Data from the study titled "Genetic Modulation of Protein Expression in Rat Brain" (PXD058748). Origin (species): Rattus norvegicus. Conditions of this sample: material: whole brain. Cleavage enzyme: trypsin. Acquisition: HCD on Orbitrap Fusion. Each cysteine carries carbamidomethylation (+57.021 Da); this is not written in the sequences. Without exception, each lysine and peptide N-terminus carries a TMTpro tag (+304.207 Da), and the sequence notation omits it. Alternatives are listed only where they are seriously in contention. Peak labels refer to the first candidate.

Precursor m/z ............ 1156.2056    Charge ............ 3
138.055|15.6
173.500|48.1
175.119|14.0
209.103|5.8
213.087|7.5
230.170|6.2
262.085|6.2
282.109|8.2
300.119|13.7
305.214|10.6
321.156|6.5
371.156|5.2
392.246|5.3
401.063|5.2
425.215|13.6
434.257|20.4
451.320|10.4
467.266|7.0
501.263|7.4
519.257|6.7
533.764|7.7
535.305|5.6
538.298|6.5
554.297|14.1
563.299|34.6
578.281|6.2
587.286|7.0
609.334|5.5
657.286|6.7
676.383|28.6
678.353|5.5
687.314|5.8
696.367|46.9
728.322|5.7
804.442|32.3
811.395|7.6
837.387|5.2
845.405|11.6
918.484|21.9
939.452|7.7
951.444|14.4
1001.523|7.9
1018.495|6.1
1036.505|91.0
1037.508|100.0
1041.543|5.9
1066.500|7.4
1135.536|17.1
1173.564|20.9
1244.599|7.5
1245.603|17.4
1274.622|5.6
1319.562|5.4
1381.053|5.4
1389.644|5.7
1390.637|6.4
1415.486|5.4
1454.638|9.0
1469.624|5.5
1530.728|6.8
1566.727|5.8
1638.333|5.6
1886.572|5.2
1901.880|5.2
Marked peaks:
- 175.119: y1
- 425.215: y3
- 538.298: y4
- 609.334: y5
- 696.367: y6
- 811.395: y7
- 939.452: y8
- 1036.505: y9
- 1173.564: y10
- 587.286: y10++
- 1244.599: y11
- 1530.728: y14
- 434.257: b1
- 563.299: b2
- 676.383: b3
- 804.442: b4
- 918.484: b5
- 1566.727: b11
- 321.156: y2-NH3
- 678.353: y6-H2O
- 1018.495: y9-H2O
- 578.281: y10-H2O++
- 1001.523: b6-CH4SO
- 1135.536: b7-NH3
- 1274.622: b9-CH4SO
- 1389.644: b10-CH4SO
- 535.305: a2
- 209.103: internal AH
- 213.087: internal PD
- 262.085: internal NM(ox)
- 282.109: internal PDS-H2O
- 300.119: internal PDS
- 371.156: internal PDSA
- 305.214: whole tag
- 1037.508: y9 isotope
- 1390.637: b10-CH4SO isotope
Suggested sequence: EELQNM(ox)SADDLPDSASQAAHPQDSALSYR 0.99
Modifications: oxidation on M6
Calculated mass: 3465.5915 Da
Matched intensity: 70%
Backbone bonds with an ion: 17 of 28
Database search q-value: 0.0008
Protein: GTPase activating protein and VPS9 domains 1 (Gapvd1, A0A8I5Y674)
Protein positions: 1069-1097